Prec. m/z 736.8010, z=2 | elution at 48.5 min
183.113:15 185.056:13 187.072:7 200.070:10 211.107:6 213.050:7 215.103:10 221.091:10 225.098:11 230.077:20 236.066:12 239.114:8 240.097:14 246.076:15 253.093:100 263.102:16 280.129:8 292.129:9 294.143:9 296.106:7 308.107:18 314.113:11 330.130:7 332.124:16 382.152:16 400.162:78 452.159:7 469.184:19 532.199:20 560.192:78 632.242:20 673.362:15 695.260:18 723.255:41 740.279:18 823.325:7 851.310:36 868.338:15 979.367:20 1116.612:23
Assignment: DHFC(+57.02)YQQVDNF
P(correct): 99%
PTMs: carbamidomethylation on C4 | Molecular formula: C65H85N17O21S | Monoisotopic mass: 1471.5827 Da | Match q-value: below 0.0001 | Protein match: Uncharacterized protein (LMXM_36_2550, E9AT32) | Protein positions: 363-373 | Taxon: Leishmania mexicana | Neutral mass: 1471.587 Da | Order not fixed by the main ion series: D1-H2, V8-D9, N10-F11
Labelled peaks:
183.113 15 unknown
185.056 13 unknown
187.072 7 unknown
200.070 10 unknown
211.107 6 unknown
213.050 7 unknown
215.103 10 internal VD
221.091 10 unknown
225.098 11 a2
230.077 20 internal DN
236.066 12 unknown
239.114 8 unknown
240.097 14 unknown
246.076 15 unknown
253.093 100 b2
263.102 16 y2-NH3
280.129 8 y2
292.129 9 internal YQ
294.143 9 unknown
296.106 7 unknown
308.107 18 internal FC(+57.02)
314.113 11 unknown
330.130 7 unknown
332.124 16 unknown
382.152 16 b3-H2O
400.162 78 b3
452.159 7 internal C(+57.02)YQ
469.184 19 unknown
532.199 20 a4
560.192 78 b4
632.242 20 unknown
673.362 15 unknown
695.260 18 a5
723.255 41 b5
740.279 18 unknown
823.325 7 unknown
851.310 36 b6
868.338 15 unknown
979.367 20 b7
1116.612 23 unknown

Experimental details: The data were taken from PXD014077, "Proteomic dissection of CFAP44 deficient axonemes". Organism of origin: Leishmania mexicana MHOM/GT/2001/U1103. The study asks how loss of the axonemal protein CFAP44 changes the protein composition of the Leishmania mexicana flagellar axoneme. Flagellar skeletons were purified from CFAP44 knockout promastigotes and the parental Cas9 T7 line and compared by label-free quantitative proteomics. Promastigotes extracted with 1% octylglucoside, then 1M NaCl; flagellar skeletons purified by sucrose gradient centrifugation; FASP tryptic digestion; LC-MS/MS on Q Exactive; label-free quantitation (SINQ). Recorded for this sample: strain: MHOM/GT/2001/U1103 Cas9 T7; material: flagellar skeletons (axonemes) of promastigotes; genotype: parental (Cas9 T7); extract: detergent- and salt-insoluble flagellar skeleton fraction. Digested with trypsin. Instrument = Q Exactive; fragmentation = HCD.